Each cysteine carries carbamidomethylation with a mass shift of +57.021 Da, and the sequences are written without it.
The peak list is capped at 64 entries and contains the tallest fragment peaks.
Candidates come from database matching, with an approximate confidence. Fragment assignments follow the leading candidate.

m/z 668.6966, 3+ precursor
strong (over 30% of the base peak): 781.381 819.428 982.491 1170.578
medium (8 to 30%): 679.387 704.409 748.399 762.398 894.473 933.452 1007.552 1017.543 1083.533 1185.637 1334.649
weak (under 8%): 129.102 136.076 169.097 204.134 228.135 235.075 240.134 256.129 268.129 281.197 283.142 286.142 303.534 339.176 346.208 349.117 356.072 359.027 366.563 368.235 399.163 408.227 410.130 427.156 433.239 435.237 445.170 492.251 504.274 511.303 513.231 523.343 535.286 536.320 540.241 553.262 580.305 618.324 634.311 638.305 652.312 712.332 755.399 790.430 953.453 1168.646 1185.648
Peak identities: nothing assigned
Possible peptides: no peptide assigned
Precursor neutral mass: 2003.068 Da

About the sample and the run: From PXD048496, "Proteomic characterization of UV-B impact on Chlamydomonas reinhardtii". Derived from Chlamydomonas reinhardtii. Experimental condition: material: cells, membrane-enriched pellet; treatment: UV-B; time: 16 h; medium: High Salt Medium. The peptides result from digestion with trypsin. MS/MS acquired on Q Exactive HF.